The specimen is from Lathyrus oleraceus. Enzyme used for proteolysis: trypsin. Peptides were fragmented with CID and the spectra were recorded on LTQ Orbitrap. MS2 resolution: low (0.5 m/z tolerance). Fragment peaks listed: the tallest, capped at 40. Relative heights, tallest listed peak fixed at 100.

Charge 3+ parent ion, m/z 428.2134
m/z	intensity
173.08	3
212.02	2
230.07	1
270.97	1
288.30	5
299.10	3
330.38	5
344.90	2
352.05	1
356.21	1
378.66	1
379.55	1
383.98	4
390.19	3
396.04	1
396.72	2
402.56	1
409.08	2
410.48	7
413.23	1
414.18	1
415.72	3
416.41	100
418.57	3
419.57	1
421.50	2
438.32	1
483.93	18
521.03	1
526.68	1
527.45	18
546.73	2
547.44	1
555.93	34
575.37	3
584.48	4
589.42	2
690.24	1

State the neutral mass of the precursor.
(m/z − 1.00728) × 3 = 1281.618 Da.

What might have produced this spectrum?
DGGSDYLGKGVSK
Confidence: 99%

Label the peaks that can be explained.
| m/z | ion |
|---|---|
| 390.19 | y4+ |
| 575.37 | y6+ |
| 288.30 | y6++ |
| 344.90 | y7++ |
| 483.93 | y9++ |
| 527.45 | y10++ |
| 555.93 | y11++ |
| 584.48 | y12++ |
| 173.08 | b2+ |
| 299.10 | b4-H2O+ |

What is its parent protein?
phosphopyruvate hydratase (KIW84_031434, A0A9D4XT24, Pisum sativum), residues 53 to 65.